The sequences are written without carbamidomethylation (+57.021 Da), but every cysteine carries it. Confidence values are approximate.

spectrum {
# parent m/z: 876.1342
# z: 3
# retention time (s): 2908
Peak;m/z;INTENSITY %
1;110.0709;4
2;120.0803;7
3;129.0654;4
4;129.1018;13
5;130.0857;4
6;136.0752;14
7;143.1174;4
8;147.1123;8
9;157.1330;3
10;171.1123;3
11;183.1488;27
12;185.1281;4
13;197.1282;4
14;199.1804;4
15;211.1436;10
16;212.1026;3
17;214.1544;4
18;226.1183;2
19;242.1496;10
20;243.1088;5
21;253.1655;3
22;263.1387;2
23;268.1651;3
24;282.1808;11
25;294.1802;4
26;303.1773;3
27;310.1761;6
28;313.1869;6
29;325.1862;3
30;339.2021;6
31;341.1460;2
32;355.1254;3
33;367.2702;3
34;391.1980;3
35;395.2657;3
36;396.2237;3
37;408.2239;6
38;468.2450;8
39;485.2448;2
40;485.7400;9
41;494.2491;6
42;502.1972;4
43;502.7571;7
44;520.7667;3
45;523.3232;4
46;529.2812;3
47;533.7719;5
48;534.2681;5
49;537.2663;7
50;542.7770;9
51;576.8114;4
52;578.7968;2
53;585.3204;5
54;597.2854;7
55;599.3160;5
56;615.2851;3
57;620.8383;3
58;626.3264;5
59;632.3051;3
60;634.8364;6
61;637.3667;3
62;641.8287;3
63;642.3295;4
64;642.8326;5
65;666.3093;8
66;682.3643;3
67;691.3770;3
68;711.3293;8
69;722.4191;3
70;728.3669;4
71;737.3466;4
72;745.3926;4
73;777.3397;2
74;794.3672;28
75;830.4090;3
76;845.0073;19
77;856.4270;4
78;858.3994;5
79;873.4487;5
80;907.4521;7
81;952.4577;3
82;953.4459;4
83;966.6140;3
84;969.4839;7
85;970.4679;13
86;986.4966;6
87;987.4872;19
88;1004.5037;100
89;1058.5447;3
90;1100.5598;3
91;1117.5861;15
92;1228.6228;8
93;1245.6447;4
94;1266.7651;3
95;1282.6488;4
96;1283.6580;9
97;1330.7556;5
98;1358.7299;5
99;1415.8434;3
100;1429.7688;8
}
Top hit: QM[Oxidation]KDILGANPIAIQIPIGAEENFK
Chance of being right: 99%
PTMs: oxidation on M2
Share of listed intensity explained: 76%
Source protein: Elongation factor G (fusA, A0A0S3UJJ2)
Position in protein: 153-176
Species: Prevotella intermedia
Order not shown by the fragments: Q1-I5, G7-A8
Assigned peaks: 120.0803 (Imm-F) | 129.0654 (internal GA) | 129.1018 (y1-H2O) | 130.0857 (y1-NH3) | 143.1174 (internal LG-CO) | 147.1123 (y1) | 157.1330 (internal IA-CO) | 171.1123 (internal LG) | 183.1488 (internal PI-CO) | 185.1281 (internal IA) | 211.1436 (internal PI) | 212.1026 (b2-CH4SO) | 214.1544 (internal IQ-CO) | 242.1496 (internal IQ) | 243.1088 (internal GAN) | 268.1651 (internal PIG) | 282.1808 (internal PIA) | 294.1802 (y2) | 313.1869 (internal AIQ) | 325.1862 (internal NPI) | 339.2021 (internal QIP) | 391.1980 (y3-NH3) | 395.2657 (internal PIAI) | 396.2237 (internal ANPI) | 408.2239 (y3) | 468.2450 (internal PIGAE) | 485.2448 (b9-H2O++) | 485.7400 (b9-NH3++) | 494.2491 (b9++) | 502.1972 (b4-NH3) | 502.7571 (y9++) | 523.3232 (internal PIAIQ) | 533.7719 (b10-H2O++) | 534.2681 (b10-NH3++) | 537.2663 (y4) | 542.7770 (b10++) | 597.2854 (internal PIGAEE) | 599.3160 (b11++) | 615.2851 (b5-NH3) | 626.3264 (b12-NH3++) | 632.3051 (b5) | 634.8364 (b12++) | 666.3093 (y5) | 691.3770 (b13++) | 728.3669 (b6-NH3) | 737.3466 (y6) | 745.3926 (b6) | 777.3397 (y7-NH3) | 794.3672 (y7) | 856.4270 (b8-NH3) | 873.4487 (b8) | 907.4521 (y8) | 969.4839 (b9-H2O) | 970.4679 (b9-NH3) | 986.4966 (y9-H2O) | 987.4872 (b9) | 1004.5037 (y9) | 1100.5598 (y10-NH3) | 1117.5861 (y10) | 1228.6228 (y11-NH3) | 1245.6447 (y11) | 1358.7299 (y12) | 1429.7688 (y13)

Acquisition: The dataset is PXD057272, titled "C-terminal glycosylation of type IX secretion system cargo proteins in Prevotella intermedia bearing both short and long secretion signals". Source species: Prevotella intermedia ATCC 25611 = DSM 20706. Experimental condition: strain: ATCC 25611; medium: brain-heart infusion and tryptic soy broth with hemin, vitamin K and cysteine; time: 24 h growth. Digestion enzyme: trypsin. Instrument = Orbitrap Fusion Lumos.